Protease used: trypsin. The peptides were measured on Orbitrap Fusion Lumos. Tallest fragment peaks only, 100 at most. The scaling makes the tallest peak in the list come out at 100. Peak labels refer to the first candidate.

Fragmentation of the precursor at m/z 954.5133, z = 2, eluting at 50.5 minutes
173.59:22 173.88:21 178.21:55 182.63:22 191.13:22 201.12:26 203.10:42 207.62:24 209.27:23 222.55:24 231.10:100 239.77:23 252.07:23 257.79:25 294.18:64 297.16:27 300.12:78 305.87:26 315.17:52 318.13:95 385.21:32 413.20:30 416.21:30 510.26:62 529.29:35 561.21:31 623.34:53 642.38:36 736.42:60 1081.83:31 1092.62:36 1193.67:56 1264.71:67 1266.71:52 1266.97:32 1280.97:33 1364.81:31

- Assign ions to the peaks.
  231.10  b2
318.13  b3
300.12  b3-H2O
1264.71  y12
294.18  y2
510.26  y4
736.42  y6
1193.67  y11
623.34  y5
315.17  internal SLN
203.10  a2
1092.62  y10
413.20  b4-H2O
297.16  internal SLN-H2O
201.12  internal SL

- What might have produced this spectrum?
  TESLNVATATAIILSEFK
Probability correct: 0.99
Next best: none found